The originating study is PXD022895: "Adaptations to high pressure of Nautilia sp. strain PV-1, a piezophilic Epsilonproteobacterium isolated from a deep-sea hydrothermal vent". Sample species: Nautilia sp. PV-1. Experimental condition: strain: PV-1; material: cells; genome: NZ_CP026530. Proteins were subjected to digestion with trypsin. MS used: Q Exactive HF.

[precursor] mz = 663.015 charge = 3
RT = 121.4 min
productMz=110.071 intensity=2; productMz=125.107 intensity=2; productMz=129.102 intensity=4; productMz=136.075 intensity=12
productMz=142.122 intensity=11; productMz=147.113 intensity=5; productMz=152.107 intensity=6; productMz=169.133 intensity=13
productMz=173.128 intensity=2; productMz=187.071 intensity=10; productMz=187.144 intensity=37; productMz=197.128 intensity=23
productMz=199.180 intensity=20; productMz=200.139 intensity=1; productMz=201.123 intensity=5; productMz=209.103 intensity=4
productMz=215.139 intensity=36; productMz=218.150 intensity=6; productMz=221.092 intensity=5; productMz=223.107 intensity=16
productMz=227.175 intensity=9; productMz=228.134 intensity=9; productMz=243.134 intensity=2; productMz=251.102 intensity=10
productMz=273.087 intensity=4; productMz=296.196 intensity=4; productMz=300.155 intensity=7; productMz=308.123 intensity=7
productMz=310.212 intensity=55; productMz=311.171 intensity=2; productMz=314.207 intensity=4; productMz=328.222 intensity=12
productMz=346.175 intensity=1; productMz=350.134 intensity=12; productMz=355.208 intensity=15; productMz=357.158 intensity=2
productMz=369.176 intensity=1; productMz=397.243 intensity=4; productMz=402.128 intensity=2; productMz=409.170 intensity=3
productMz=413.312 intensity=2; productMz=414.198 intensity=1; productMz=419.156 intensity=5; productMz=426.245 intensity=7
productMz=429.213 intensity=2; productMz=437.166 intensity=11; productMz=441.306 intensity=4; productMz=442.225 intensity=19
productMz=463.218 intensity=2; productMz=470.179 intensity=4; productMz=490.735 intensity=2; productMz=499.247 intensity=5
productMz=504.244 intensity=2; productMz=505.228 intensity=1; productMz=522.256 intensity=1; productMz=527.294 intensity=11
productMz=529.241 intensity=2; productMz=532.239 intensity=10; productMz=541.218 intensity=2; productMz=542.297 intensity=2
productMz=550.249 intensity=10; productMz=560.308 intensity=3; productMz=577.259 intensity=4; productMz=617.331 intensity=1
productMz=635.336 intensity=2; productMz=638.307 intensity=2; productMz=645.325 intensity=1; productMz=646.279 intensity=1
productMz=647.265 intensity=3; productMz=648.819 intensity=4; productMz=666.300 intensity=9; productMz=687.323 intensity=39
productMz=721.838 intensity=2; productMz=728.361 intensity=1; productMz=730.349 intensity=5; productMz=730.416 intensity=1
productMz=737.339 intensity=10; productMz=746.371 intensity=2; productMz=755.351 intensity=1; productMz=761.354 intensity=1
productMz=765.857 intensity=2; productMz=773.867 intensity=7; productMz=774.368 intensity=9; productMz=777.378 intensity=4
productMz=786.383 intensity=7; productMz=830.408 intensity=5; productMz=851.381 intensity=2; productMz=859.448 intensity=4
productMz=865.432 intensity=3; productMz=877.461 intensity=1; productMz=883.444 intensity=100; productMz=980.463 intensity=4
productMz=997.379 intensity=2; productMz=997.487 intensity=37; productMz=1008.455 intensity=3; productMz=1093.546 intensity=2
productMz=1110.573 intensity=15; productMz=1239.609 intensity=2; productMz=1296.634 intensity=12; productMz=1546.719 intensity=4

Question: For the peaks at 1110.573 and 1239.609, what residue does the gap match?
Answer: The step is 129.036; glutamate (E) has residue mass 129.043 and matches it.

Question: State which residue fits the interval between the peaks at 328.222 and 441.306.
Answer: The interval measures 113.084 and matches leucine or isoleucine (L/I), residue mass 113.084.

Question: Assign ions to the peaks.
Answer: 147.113 (y1); 218.150 (y2); 355.208 (y3); 426.245 (y4); 527.294 (y5); 687.323 (y6); 883.444 (y8); 442.225 (y8^2); 997.487 (y9); 499.247 (y9^2); 1110.573 (y10); 1239.609 (y11); 1296.634 (y12); 648.819 (y12^2); 730.349 (y13^2); 1546.719 (y14); 773.867 (y14^2); 830.408 (y15^2); 215.139 (b2); 328.222 (b3); 441.306 (b4); 877.461 (b8); 129.102 (y1-H2O); 200.139 (y2-H2O); 201.123 (y2-NH3); 865.432 (y8-H2O); 980.463 (y9-NH3); 490.735 (y9-NH3^2); 1093.546 (y10-NH3); 721.838 (y13-NH3^2); 197.128 (b2-H2O); 310.212 (b3-H2O); 730.416 (b7-H2O); 859.448 (b8-H2O); 187.144 (a2); 413.312 (a4); 187.071 (int GE); 199.180 (int II-CO); 209.103 (int AH); 221.092 (int YG); 223.107 (int SY-CO); 227.175 (int II); 228.134 (int LN); 243.134 (int EL); 251.102 (int SY); 296.196 (int IIS-H2O); 300.155 (int GEL); 308.123 (int SYG); 311.171 (int NPV); 314.207 (int IIS); 350.134 (int YGE); 357.158 (int PVC(cam)); 414.198 (int GELN); 437.166 (int SYGE); 463.218 (int YGEL); 470.179 (int C(cam)TAH); 529.241 (int PVC(cam)TA); 666.300 (int PVC(cam)TAH); 110.071 (imm. H); 136.075 (imm. Y); 774.368 (y14^2 isotope)

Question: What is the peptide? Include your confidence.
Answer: LTIISYGELNPVC(cam)TAHAK
Est. probability: 0.99

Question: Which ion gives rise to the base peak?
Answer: m/z 883.444 is due to y8, that is, the last 8 residues (PVCTAHAK), charge 1+.

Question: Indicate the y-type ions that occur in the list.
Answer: y1, y2, y3, y4, y5, y6, y8, y9, y10, y11, y12, y13, y14 and y15.

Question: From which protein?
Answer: Peptidoglycan-associated lipoprotein (pal, B9L7Z3, Nautilia profundicola), residues 163 to 180.

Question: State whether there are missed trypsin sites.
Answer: Missed cleavages: none.